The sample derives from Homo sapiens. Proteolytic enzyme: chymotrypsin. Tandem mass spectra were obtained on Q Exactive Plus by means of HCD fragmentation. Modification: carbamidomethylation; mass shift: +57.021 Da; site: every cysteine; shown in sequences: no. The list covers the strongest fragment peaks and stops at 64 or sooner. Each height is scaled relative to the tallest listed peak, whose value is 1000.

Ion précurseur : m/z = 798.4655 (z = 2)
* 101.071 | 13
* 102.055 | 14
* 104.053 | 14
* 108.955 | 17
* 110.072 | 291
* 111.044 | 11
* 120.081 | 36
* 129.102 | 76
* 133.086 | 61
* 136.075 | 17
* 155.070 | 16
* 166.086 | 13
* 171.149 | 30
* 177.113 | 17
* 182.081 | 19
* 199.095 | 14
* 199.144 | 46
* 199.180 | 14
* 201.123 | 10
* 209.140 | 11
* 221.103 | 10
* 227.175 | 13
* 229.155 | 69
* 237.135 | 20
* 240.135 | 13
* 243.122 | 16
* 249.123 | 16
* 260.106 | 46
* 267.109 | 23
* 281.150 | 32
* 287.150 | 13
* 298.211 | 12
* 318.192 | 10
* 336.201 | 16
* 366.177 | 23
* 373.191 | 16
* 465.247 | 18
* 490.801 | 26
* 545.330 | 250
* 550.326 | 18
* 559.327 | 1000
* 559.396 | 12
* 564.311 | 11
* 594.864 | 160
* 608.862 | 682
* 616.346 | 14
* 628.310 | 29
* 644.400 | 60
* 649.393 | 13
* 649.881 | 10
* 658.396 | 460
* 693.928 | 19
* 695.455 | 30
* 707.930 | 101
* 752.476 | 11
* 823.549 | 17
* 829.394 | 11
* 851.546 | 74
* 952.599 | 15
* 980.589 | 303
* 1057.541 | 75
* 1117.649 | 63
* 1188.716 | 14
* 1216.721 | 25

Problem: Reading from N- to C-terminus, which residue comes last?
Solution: Residue: tyrosine (Y).

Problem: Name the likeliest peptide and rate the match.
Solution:
#1 LLARQIGVEHVVVY: confident

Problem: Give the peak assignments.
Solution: 182.081 (y1), 281.150 (y2), 616.346 (y5), 227.175 (b2), 298.211 (b3), 695.455 (b6), 752.476 (b7), 851.546 (b8), 980.589 (b9), 490.801 (b9++), 1117.649 (b10), 559.327 (b10++), 1216.721 (b11), 608.862 (b11++), 658.396 (b12++), 707.930 (b13++), 550.326 (b10-H2O++), 649.393 (b12-H2O++), 649.881 (b12-NH3++), 199.180 (a2), 823.549 (a8), 952.599 (a9), 1188.716 (a11), 171.149 (internal VV-CO), 199.144 (internal VV), 209.140 (internal HV-CO), 237.135 (internal HV), 267.109 (internal EH), 336.201 (internal HVV), 366.177 (internal VEH), 465.247 (internal VEHV), 101.071 (immonium Q), 102.055 (immonium E), 110.072 (immonium H), 136.075 (immonium Y)

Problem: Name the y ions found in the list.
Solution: y1, y2 and y5.

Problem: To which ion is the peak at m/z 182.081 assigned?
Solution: m/z 182.081, ion y1, the last residue (Y), charge 1+.

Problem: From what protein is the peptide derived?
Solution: Elongation factor Tu, mitochondrial (TUFM, P49411), residues 169 to 182.